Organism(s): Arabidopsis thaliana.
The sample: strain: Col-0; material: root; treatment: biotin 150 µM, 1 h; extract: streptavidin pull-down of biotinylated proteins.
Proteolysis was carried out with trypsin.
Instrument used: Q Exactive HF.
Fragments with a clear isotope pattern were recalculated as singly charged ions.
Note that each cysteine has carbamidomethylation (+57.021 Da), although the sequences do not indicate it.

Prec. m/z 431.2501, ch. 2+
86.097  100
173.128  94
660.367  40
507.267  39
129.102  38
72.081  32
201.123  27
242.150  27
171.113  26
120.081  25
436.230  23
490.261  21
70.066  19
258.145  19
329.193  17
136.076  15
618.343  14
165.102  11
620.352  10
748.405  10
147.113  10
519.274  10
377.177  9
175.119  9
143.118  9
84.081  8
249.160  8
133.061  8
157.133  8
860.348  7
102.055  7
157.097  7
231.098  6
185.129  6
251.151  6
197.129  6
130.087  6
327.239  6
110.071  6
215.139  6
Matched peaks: 175.119 [y1 +R]; 436.230 [y4 +GGF]; 507.267 [y5 +A]; 620.352 [y6 +L]; 748.405 [y8 +GA]; 171.113 [b2 +LG]; 242.150 [b3 +A]; 143.118 [a2]; 86.097 [immonium L/I]; 120.081 [immonium F]
Potential peptides:
  LGALAGGFR 0.99
Modifications: none | Elemental formula: C39H64N12O10 | Mass error: -1.4 ppm | Share of listed intensity explained: 37% | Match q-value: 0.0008 | Order taken from the database: G6-F8